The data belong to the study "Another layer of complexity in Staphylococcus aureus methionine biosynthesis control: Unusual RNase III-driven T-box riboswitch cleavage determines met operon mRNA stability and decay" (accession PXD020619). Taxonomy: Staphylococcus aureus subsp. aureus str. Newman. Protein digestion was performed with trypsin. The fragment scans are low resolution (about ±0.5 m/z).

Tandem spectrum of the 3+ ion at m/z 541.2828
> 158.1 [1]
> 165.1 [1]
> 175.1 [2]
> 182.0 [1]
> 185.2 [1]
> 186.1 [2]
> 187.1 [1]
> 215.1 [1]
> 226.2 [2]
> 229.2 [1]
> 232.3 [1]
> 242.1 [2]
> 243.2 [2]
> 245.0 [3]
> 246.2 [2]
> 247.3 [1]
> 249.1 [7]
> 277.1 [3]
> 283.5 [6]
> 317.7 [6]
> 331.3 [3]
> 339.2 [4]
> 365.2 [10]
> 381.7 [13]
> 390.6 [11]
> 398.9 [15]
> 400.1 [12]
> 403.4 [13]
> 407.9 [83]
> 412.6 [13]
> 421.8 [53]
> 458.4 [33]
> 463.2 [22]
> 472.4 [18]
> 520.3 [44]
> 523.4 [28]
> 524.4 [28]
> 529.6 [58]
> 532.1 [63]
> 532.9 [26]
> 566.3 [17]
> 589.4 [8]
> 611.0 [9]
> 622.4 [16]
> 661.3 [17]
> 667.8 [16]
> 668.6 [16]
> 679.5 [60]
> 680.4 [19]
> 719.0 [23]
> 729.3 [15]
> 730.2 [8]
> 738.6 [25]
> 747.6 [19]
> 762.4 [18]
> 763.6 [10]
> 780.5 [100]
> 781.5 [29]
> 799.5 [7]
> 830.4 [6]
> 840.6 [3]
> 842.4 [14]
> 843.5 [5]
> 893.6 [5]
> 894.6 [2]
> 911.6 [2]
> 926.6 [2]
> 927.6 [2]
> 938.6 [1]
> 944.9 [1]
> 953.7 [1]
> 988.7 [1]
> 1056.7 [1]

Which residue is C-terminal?
K, lysine.

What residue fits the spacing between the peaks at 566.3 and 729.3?
It works out to 163.0, which fits tyrosine (Y) (residue mass 163.1).

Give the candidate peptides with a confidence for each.
  HKQGDYITGTFQVK (confidence 99%)

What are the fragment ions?
622.4 (y5); 679.5 (y6); 780.5 (y7); 390.6 (y7(2+)); 893.6 (y8); 566.3 (b5); 283.5 (b5(2+)); 729.3 (b6); 365.2 (b6(2+)); 842.4 (b7); 421.8 (b7(2+)); 472.4 (b8(2+)); 738.6 (b13(2+)); 661.3 (y6-H2O); 249.1 (b2-NH3); 463.2 (b8-H2O(2+)); 680.4 (y6 M+1); 730.2 (b6 M+1); 781.5 (y7 M+1); 843.5 (b7 M+1); 894.6 (y8 M+1)